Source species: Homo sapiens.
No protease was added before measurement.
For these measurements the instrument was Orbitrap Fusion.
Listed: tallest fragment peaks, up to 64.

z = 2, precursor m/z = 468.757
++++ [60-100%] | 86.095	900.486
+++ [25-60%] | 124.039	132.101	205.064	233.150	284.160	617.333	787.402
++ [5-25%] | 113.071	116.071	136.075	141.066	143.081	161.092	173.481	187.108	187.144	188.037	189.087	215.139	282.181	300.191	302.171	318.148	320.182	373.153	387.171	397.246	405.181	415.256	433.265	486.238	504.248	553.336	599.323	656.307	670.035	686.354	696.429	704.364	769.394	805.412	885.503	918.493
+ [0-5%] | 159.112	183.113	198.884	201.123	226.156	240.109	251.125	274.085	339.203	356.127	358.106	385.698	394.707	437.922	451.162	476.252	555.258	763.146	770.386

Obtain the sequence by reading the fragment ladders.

Neutral precursor mass: 935.499 Da, from m/z 468.757 at charge 2+.

y ions, from the C-terminus, starting at water plus a proton (19.018):
y1 132.101: +113.083 = L/I
y2 233.150: +101.049 = T
y3 320.182: +87.032 = S
y4 433.265: +113.083 = L/I
Step from the final y ion to the whole peptide (MH+): 503.24 = a stretch of undetermined residues

With a proton (1.007) as the starting point, the b ladder from the N-terminus reads:
b2 205.064: +204.057 = maybe C + T, or G + M(+15.99); order not shown
b3 318.148: +113.084 = L/I
b4 405.181: +87.033 = S
b5 504.248: +99.067 = V
b6 617.333: +113.085 = L/I
b7 704.364: +87.031 = S
b8 805.412: +101.048 = T
From the last b ion to the whole peptide (MH+, less water): 113.08 = L/I

So far the sequence reads <204.057>LSVLSTL, with masses in place of the unread parts. L stands for leucine or isoleucine, which have the same mass.

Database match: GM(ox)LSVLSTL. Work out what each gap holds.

- GM(ox): calculated 204.057, observed 204.057
Calculated mass 935.500 Da; observed 935.499 Da.

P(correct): 99%
Ions assigned: 86.095 [immonium L/I], 132.101 [y1], 233.150 [y2], 205.064 [b2], 617.333 [b6], 787.402 [b8-H2O], 486.238 [b5-H2O], 320.182 [y3], 189.087 [int ST], 704.364 [b7], 686.354 [b7-H2O], 433.265 [y4], 599.323 [b6-H2O], 504.248 [b5], 318.148 [b3], 387.171 [b4-H2O], 805.412 [b8], 300.191 [int LSV], 553.336 [b6-CH4SO], 282.181 [int LSV-H2O], 302.171 [y3-H2O], 215.139 [y2-H2O], 141.066 [b2-CH4SO], 161.092 [int ST-CO], 415.256 [y4-H2O], 405.181 [b4], 187.108 [int SV], 476.252 [a5], 201.123 [int LS], 159.112 [int SV-CO], 183.113 [int LS-H2O]